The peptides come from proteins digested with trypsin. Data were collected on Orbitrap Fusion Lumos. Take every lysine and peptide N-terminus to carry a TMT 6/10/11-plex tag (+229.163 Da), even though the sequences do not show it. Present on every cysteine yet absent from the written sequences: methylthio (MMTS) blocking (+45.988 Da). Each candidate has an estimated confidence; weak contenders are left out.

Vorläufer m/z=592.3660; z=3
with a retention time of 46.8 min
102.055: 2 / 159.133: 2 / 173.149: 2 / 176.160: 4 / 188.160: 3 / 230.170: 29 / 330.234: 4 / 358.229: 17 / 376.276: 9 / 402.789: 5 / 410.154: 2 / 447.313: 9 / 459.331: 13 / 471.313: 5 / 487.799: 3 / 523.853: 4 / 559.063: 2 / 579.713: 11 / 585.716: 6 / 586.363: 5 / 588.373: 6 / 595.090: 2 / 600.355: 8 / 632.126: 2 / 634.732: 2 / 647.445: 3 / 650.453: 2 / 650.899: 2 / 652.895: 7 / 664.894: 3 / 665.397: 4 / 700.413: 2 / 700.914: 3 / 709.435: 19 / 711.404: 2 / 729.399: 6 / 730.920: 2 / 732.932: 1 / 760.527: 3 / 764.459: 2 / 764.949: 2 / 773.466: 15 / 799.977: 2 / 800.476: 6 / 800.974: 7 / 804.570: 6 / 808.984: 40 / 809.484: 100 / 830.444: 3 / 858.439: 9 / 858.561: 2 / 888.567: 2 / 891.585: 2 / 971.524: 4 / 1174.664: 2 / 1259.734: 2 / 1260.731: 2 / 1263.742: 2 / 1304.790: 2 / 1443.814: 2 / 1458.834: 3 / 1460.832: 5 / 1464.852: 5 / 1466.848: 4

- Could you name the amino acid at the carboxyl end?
  Lysine [K].

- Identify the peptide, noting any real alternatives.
  QLEEEIKAK
Assignment confidence: 0.99

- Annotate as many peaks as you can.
  intact tag at 230.17, y8^2 at 709.44, b1 at 358.23, y4^2 at 459.33, y2 at 447.31, b5 at 858.44, y1 at 376.28, b3 at 600.36, y7^2 at 652.90, y6^2 at 588.37, b4 at 729.40, y3 at 804.57, b2 at 471.31, p-H2O^3 at 586.36, y3^2 at 402.79, a1 at 330.23, b7^2+i at 665.40, y5^2 at 523.85, b6 at 971.52, b7^2 at 664.89, b8^2+i at 700.91, a5 at 830.44, b8^2 at 700.41, y7 at 1304.79, immonium E at 102.06